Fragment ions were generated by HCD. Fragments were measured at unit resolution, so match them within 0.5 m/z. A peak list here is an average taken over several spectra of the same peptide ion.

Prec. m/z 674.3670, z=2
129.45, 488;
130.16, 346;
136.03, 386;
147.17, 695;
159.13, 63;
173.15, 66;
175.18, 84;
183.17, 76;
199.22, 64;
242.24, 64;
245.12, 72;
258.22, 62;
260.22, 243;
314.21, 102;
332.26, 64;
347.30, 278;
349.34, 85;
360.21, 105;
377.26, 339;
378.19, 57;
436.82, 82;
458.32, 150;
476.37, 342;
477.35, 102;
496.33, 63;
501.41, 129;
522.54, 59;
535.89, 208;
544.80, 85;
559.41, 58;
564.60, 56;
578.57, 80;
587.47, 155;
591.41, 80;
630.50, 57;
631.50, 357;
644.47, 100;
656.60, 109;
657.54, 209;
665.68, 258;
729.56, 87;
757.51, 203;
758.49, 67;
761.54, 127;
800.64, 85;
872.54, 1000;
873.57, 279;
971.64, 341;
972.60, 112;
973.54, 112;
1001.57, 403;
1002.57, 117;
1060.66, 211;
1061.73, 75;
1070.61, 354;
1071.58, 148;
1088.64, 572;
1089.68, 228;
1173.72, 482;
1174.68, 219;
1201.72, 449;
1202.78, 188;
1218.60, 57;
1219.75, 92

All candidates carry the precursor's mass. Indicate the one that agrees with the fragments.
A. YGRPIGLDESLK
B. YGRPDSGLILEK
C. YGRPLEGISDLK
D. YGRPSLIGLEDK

A, which is YGRPIGLDESLK. A count of matched b and y ions gives 19 for A, 5 for B, 11 for C and 5 for D.

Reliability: near certain
Assignments:
y1-NH3: 130.16
y1: 147.17
y2-H2O: 242.24
y2: 260.22
y3: 347.30
a3: 349.34
b3-NH3: 360.21
b3: 377.26
b3 isotope: 378.19
b8(2+): 436.82
y4-H2O: 458.32
y4: 476.37
y4 isotope: 477.35
b9(2+): 501.41
b10(2+): 544.80
a5: 559.41
y10(2+): 564.60
b5: 587.47
y5: 591.41
b6: 644.47
parent-H2O(2+): 665.68
b7: 757.51
b7 isotope: 758.49
y7: 761.54
b8: 872.54
b8 isotope: 873.57
y9: 971.64
y9 isotope: 972.60
a9: 973.54
b9: 1001.57
b9 isotope: 1002.57
a10: 1060.66
b10-H2O: 1070.61
b10: 1088.64
b10 isotope: 1089.68
b11: 1201.72
b11 isotope: 1202.78